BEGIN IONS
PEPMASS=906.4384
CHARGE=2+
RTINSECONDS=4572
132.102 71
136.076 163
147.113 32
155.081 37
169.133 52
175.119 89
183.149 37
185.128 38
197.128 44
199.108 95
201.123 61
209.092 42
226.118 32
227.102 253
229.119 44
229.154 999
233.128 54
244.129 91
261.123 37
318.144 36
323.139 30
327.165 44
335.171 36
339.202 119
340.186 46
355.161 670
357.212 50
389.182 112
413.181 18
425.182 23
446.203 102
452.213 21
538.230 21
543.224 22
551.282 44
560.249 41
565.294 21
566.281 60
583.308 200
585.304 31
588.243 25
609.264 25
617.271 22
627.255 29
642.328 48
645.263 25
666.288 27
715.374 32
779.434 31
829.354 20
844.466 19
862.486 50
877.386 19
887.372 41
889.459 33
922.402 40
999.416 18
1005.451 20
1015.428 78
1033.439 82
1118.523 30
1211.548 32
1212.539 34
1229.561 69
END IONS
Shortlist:
- FGYGYGPYQPVPEQPL: 0.99
Modifications: none
Theoretical neutral mass: 1810.8566 Da
Mass error: +3.1 ppm
Share of listed intensity explained: 81%
Bonds covered: 8 of 15
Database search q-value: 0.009
Order taken from the database: F1-G4, P7-Q9, P10-V11, P12-E13
Ion assignments:
y2 229.154
int. PEQ 355.161
int. PE 227.102
y5 583.308
immonium Y 136.076
y3-H2O 339.202
int. PYQ 389.182
int. GPYQ 446.203
int. PE-CO 199.108
b9 1033.439
b9-H2O 1015.428
y1 132.102
b11 1229.561
y5-NH3 566.281
int. PY-CO 233.128
int. PV-CO 169.133
y3 357.212
y3-NH3 340.186
int. PV 197.128
int. PVPEQ 551.282
int. PE-H2O 209.092
b8-H2O 887.372
a5 560.249
int. PY 261.123
int. GP 155.081
int. YGP 318.144
b11-NH3 1212.539
int. QP 226.118
b11-H2O 1211.548
y7 779.434
int. PYQPV 585.304
b6-H2O 627.255
b5 588.243
b6 645.263
b4 425.182
a6 617.271
int. PEQP 452.213
y5-H2O 565.294
a9 1005.451

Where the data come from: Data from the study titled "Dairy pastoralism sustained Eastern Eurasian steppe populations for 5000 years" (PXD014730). The analysed material came from Homo sapiens. Experimental condition: material: dental calculus; extract: demineralized, SP3 protein extraction. Protease used: trypsin. Which instrument? Q Exactive.